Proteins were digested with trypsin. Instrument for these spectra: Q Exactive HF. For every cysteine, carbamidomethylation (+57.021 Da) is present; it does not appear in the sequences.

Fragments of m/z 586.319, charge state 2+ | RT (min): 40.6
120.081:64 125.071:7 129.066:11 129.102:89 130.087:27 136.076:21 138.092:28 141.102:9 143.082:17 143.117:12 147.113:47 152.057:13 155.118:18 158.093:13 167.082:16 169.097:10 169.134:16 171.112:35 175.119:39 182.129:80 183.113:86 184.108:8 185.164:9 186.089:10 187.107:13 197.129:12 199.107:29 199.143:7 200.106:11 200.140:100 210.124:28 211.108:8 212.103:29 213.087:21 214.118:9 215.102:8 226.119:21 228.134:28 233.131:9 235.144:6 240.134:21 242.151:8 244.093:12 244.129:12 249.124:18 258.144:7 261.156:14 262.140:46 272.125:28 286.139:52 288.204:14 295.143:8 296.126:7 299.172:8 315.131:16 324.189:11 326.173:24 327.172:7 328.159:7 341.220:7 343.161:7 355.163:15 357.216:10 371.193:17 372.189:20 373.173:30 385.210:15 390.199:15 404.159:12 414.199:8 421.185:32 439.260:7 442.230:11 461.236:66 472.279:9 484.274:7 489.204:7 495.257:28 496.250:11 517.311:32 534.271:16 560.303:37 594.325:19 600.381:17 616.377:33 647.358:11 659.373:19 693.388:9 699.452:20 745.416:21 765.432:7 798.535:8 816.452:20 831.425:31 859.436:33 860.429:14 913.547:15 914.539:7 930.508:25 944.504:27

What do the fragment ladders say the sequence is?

Precursor neutral mass is 1170.623 Da (m/z 586.319, charge state 2+).

y series, C-terminal end first, starting from the mass of water plus a proton (19.018):
y1 147.113: +128.095 = K
y2 262.140: +115.027 = D
y3 390.199: +128.059 = Q
y4 461.236: +71.037 = A
y5 560.303: +99.067 = V
y6 659.373: +99.070 = V
y8 831.425: +172.052 = perhaps D + G (order unknown)
y9 944.504: +113.079 = L/I
Remaining mass between the last y ion and MH+: 227.13 = perhaps A + R, or L/I + N, or Q + V (order unknown)

Take a proton (1.007) as the start and read the b series from the N-terminus:
b2 228.134: +227.127 = perhaps A + R, or L/I + N, or Q + V (order unknown)
b3 341.220: +113.086 = L/I

Combined: {227.127}L{172.052}VVAQDK. These steps give only the mass of each gap. Read L as L or I.

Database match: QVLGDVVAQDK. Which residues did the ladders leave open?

227.127: QV, 227.127 by calculation
172.052: GD, 172.048 by calculation
Its calculated mass is 1170.624 Da, and the precursor gives 1170.623.

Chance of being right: 99%
Fragment annotation:
m/z 200.140: a2
m/z 129.102: y1-H2O
m/z 461.236: y4
m/z 286.139: int LGD
m/z 147.113: y1
m/z 262.140: y2
m/z 560.303: y5
m/z 831.425: y8
m/z 373.173: y3-NH3
m/z 228.134: b2
m/z 272.125: int GDV
m/z 495.257: b5-H2O
m/z 210.124: b2-H2O
m/z 944.504: y9
m/z 130.087: y1-NH3
m/z 372.189: y3-H2O
m/z 659.373: y6
m/z 594.325: b6-H2O
m/z 371.193: int GDVV
m/z 315.131: int AQD
m/z 390.199: y3
m/z 385.210: int VLGD
m/z 244.129: y2-H2O
m/z 324.189: b3-NH3
m/z 693.388: b7-H2O
m/z 414.199: int VAQD
m/z 299.172: int VAQ
m/z 211.108: b2-NH3
m/z 341.220: b3
Further peaks fit a co-eluting peptide: TPNPDILCNK, 2+, precursor 586.29. Ions: b2 199.107, y2 261.156, y3 421.185, y4 534.271, y5 647.358, y7 859.436